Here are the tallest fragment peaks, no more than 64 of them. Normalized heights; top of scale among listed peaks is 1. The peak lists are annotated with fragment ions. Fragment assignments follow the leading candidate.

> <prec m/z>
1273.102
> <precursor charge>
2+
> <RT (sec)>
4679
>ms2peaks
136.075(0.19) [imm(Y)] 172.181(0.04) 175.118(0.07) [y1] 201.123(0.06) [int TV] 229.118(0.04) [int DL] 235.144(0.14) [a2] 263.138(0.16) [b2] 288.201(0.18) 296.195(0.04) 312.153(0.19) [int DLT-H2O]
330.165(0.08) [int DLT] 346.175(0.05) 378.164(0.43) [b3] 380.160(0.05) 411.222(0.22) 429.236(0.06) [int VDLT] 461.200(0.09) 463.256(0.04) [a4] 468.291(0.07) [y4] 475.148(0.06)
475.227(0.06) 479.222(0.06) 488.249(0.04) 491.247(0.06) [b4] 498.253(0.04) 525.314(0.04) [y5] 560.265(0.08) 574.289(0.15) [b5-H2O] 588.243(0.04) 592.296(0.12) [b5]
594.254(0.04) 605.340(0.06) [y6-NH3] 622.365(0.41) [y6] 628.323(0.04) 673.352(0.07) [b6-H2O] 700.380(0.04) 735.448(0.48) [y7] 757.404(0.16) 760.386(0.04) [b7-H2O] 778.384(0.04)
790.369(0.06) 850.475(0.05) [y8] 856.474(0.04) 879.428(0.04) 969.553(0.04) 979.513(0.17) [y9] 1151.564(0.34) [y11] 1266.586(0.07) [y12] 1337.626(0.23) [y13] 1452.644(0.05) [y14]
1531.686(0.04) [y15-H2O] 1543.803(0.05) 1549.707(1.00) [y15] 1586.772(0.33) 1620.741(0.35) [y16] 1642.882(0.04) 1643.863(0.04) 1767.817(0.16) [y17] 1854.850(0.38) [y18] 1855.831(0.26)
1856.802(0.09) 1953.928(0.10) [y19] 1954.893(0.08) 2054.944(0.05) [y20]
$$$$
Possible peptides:
1. YVDLTVSFAPDADGDEDLPGPPVR	confident, 99%
PTMs: none; Calculated mass: 2544.2020 Da; Matched intensity: 71%; Protein match: Ubiquitin-like modifier-activating enzyme 6 (Uba6, Q8C7R4); Residues: 1021-1044; Taxon: Mus musculus; Precursor neutral mass: 2544.189 Da; Order not shown by the fragments: Y1-V2, G14-D15, P21-V23

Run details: Sample from Mus musculus. Digestion of the proteins employed trypsin. How were the spectra acquired? On Q Exactive HF, using HCD.